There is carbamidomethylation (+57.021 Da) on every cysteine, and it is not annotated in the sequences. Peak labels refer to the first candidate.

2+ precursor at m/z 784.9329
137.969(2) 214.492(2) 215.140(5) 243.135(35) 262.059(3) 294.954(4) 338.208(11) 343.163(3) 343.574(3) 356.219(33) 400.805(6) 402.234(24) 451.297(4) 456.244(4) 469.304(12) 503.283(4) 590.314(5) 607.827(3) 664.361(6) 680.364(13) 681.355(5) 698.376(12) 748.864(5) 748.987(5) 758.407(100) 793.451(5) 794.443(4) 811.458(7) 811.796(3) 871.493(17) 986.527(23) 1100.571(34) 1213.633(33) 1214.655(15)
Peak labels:
y4: 402.23
y5: 503.28
y6: 590.31
y8: 758.41
y9: 871.49
y10: 986.53
y11: 1100.57
y12: 1213.63
b2: 243.14
b3: 356.22
b4: 469.30
b6: 698.38
b7: 811.46
b3-H2O: 338.21
b4-H2O: 451.30
b6-H2O: 680.36
b6-NH3: 681.36
b7-H2O: 793.45
a2: 215.14
internal LND: 343.16
internal ILND: 456.24
Proposed peptide: ELILNDLPASTPASK (very strong)
Modifications: none; Formula: C69H117N17O24; Error: +3.5 ppm; Intensity explained: 86%; Bonds covered: 9 of 14; Neutral mass: 1567.851 Da; Residues whose order the peaks leave open: E1-L2, P8-A9, P12-K15

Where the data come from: Sample species: Homo sapiens. Proteins were digested with trypsin. Ions fragmented via HCD.